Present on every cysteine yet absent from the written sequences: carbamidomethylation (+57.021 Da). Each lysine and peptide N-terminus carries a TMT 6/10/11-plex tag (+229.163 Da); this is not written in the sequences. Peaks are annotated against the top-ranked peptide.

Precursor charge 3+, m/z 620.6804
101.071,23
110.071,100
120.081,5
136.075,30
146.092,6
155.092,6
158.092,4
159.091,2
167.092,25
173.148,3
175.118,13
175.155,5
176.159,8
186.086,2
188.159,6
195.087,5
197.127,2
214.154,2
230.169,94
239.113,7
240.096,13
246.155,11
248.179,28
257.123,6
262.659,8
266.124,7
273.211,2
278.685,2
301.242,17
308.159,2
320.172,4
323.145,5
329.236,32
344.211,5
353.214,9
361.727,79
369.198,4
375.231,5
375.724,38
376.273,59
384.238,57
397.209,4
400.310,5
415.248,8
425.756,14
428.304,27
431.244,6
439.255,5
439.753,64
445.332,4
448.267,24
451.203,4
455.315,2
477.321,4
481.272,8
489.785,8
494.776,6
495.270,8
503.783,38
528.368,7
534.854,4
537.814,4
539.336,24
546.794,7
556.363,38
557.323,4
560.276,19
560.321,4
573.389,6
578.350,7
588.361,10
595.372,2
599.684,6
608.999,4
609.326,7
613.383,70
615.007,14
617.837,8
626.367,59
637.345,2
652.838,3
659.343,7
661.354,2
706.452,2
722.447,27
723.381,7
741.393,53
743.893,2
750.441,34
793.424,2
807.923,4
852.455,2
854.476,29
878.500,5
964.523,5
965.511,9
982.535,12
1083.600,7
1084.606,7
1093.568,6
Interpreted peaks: 376.27 y1 +K; 539.34 y2 +Y; 626.37 y3 +S; 741.39 y4 +D; 854.48 y5 +L; 982.54 y6 +Q; 652.84 y9^2 +GHQ; 329.24 b1 +V; 428.30 b2 +V; 556.36 b3 +Q; 613.38 b4 +G; 750.44 b5 +H; 375.72 b5^2; 878.50 b6 +Q; 439.75 b6^2; 503.78 b7^2 +Q; 560.32 b8^2 +L; 617.84 b9^2 +D; 661.35 b10^2 +S; 723.38 y4-18; 964.52 y6-18; 965.51 y6-17; 1093.57 y7-17; 546.79 y7-18^2; 595.37 b4-18; 431.24 b6-17^2; 494.78 b7-18^2; 495.27 b7-17^2; 609.33 b9-17^2; 301.24 a1; 400.31 a2; 528.37 a3; 722.45 a5; 615.01 precursor-17^3; 158.09 int QG-28; 167.09 int GH-28; 186.09 int QG; 195.09 int GH; 257.12 int QQ; 266.12 int HQ; 323.15 int QGH; 451.20 int QGHQ; 101.07 Q immonium; 110.07 H immonium; 136.08 Y immonium; 230.17 whole tag
Putative peptide: VVQGHQQLDSYK
Assignment confidence: firm, 99%
Modified residues: only the fixed ones | Chemical formula: C77[13C]8H136N20[15N]2O24 | Theoretical neutral mass: 1859.0307 Da | Precursor error: -6.1 ppm | Explained intensity: 69% | Cleavages seen: 11 of 11 | Neutral mass: 1859.019 Da | Stretches of unproven order: none

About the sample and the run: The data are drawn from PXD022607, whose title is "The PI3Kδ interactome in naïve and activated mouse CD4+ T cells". The analysed material came from Mus musculus. The protease used was trypsin. Which instrument and fragmentation? Q Exactive Plus and HCD.